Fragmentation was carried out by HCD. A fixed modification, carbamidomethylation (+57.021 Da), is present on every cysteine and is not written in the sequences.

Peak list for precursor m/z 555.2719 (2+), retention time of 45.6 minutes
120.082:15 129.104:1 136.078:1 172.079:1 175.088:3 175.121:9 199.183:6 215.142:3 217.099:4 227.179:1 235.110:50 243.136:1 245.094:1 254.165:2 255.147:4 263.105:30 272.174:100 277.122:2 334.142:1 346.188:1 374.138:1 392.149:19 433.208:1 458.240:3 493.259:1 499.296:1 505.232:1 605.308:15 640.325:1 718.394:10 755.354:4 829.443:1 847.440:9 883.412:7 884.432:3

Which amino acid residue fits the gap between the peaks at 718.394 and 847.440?
The peaks are 129.046 apart, matching glutamate (E) with residue mass 129.043.

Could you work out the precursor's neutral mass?
The value is 1108.529 Da, the product of (m/z − 1.00728) and 2.

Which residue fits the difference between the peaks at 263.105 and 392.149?
Here the gap is 129.044, a match for glutamate (E) with its residue mass of 129.043.

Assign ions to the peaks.
175.121 [y1 +R] | 272.174 [y2 +P] | 458.240 [y4 +AD] | 605.308 [y5 +F] | 718.394 [y6 +I] | 847.440 [y7 +E] | 263.105 [b2 +DF] | 392.149 [b3 +E] | 505.232 [b4 +I] | 254.165 [y2-18] | 255.147 [y2-17] | 245.094 [b2-18] | 374.138 [b3-18] | 235.110 [a2] | 215.142 [EI-28 internal] | 243.136 [EI internal] | 277.122 [FE internal] | 334.142 [FAD internal] | 120.082 [immonium F]

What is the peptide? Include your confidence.
  DFEIFADPR: 0.99

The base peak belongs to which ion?
At m/z 272.174 the ion is y2, which denotes the last 2 residues (PR), charge 1+.

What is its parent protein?
Phosphomannomutase 1 (PMM1, Q92871), residues 226 to 234.

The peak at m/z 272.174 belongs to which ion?
Identity of m/z 272.174: y2 - the last 2 residues (PR), charge 1+.